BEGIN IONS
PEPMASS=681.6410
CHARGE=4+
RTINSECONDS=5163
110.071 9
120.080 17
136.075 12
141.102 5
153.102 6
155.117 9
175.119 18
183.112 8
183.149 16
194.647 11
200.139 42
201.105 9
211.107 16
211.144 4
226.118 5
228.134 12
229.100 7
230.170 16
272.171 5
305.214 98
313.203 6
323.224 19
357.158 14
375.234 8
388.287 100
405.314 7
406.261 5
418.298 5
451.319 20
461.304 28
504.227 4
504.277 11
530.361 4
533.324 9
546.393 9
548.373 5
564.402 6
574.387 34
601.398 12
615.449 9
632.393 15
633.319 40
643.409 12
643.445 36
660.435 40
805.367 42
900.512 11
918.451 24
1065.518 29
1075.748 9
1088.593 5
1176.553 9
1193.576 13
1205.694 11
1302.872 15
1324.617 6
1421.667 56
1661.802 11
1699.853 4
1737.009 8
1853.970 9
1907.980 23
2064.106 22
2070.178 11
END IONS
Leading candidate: NLK(+304.21)PIK(+304.21)PMQFLGDEETVR
Reliability: almost certain
Close rivals: n/a
Formula: C110[13C]14H205N27[15N]4O34S | Monoisotopic mass: 2722.5337 Da | Precursor error: +0.4 ppm | Matched intensity: 55% | Bonds covered: 13 of 17 | Organism: Mus musculus | Precursor neutral mass: 2722.535 Da
Peak annotations:
ion	m/z
whole tag	305.214
y12+	1421.667
a2+	200.139
y7+	805.367
y5+	633.319
b3+	660.435
int. LK(+304.21)P	643.445
y9+	1065.518
y8+	918.451
y15+	2064.106
y1+	175.119
immonium F	120.080
b2-NH3+	211.107
b6+	1302.872
int. PMQ	357.158
y10+	1193.576
b3-NH3+	643.409
b2+	228.134
y4+	504.277
int. K(+304.21)PIK(+304.21)	1075.748
y10-NH3+	1176.553
y13+	1853.970
y3+	375.234
y11+	1324.617
int. PMQF	504.227

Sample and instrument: Taxon: Mus musculus. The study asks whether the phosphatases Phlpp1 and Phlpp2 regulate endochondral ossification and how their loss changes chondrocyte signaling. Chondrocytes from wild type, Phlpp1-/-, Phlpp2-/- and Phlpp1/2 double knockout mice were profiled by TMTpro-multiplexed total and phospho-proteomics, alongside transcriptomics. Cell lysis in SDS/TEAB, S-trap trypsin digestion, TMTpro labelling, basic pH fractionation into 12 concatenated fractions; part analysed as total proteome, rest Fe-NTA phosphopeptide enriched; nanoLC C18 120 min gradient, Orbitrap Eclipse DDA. Conditions of this sample: material: chondrocytes; extract: total protein (unenriched); fraction: 11. The proteins were cleaved with trypsin.